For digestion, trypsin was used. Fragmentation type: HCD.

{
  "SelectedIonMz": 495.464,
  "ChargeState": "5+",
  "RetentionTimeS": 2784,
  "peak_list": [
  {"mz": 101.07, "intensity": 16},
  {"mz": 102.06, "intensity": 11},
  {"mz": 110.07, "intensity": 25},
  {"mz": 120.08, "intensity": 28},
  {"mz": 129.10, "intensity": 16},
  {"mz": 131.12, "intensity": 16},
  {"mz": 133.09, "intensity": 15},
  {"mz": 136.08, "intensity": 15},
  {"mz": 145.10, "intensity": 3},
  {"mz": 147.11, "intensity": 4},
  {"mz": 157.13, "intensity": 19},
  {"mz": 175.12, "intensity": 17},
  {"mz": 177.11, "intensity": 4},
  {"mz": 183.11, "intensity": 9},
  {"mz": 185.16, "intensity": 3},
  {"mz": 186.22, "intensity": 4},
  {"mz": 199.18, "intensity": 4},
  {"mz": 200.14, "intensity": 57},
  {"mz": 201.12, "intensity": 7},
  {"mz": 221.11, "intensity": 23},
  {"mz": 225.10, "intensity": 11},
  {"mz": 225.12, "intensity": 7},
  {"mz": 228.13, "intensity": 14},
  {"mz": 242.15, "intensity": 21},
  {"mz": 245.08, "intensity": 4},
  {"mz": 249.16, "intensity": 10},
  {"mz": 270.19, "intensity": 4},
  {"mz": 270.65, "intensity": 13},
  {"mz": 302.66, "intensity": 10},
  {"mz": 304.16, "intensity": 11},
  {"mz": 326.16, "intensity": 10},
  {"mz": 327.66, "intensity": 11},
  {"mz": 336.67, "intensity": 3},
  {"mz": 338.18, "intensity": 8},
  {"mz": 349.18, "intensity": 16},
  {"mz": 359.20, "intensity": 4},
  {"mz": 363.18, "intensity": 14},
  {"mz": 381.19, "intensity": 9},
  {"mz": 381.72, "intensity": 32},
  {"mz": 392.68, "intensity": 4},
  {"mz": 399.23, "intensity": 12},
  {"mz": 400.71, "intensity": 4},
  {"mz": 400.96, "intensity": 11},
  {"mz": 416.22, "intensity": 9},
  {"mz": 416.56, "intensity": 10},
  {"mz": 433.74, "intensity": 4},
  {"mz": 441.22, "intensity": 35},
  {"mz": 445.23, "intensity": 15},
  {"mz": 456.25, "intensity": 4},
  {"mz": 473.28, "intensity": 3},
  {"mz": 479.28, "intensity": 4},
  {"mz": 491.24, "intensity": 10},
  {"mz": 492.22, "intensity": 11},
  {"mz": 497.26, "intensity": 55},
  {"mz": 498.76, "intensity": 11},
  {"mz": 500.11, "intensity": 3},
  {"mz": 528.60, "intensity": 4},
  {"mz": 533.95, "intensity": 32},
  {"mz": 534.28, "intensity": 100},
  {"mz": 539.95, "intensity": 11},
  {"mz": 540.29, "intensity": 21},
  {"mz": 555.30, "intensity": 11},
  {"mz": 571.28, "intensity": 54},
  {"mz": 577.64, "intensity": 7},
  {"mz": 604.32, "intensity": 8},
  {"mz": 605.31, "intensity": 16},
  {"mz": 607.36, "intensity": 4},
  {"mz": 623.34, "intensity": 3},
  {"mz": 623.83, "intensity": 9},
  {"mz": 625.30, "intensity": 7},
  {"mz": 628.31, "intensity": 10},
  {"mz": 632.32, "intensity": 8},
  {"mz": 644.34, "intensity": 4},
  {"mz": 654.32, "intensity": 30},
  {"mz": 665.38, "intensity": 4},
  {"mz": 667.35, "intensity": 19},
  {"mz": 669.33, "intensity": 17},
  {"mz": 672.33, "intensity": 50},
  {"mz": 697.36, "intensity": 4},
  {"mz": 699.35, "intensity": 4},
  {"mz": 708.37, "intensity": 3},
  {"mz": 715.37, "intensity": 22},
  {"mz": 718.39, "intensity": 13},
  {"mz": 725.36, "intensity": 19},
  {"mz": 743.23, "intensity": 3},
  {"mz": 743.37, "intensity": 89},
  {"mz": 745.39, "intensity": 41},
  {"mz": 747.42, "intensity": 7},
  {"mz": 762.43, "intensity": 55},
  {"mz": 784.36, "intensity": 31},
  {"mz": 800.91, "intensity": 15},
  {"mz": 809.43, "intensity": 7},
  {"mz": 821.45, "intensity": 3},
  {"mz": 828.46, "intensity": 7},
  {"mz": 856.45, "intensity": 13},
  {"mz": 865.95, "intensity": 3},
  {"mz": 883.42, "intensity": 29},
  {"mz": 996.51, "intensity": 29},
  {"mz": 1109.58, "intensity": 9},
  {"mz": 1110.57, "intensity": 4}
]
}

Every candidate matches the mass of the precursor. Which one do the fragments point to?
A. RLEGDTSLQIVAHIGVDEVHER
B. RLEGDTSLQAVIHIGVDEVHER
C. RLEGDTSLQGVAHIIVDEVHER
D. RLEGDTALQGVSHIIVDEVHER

D = RLEGDTALQGVSHIIVDEVHER.

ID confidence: confident, 99%
Peak identities:
Q immonium: 101.07
E immonium: 102.06
H immonium: 110.07
y1+: 175.12
y3++: 221.11
int. SH: 225.10
int. LQ: 242.15
int. DE: 245.08
b2+: 270.19
y4++: 270.65
y2+: 304.16
y5-H2O++: 326.16
b6-H2O++: 327.66
b6++: 336.67
int. SHI: 338.18
b7-H2O++: 363.18
int. GVSH: 381.19
y6++: 392.68
b3+: 399.23
y10+++: 416.22
y10+++ isotope: 416.56
y3+: 441.22
y11+++: 445.23
b4+: 456.25
y13+++: 497.26
y8++: 498.76
y14+++: 539.95
y4+: 540.29
y9++: 555.30
b5+: 571.28
y15+++: 577.64
b12-H2O++: 605.31
y10++: 623.83
a6+: 644.34
b6-H2O+: 654.32
y11++: 667.35
y5+: 669.33
b6+: 672.33
y12-NH3++: 708.37
a7+: 715.37
b7-H2O+: 725.36
b7+: 743.37
y13++: 745.39
y6+: 784.36
y14-NH3++: 800.91
y14++: 809.43
a8+: 828.46
b8+: 856.45
y7+: 883.42
y8+: 996.51
y9+: 1109.58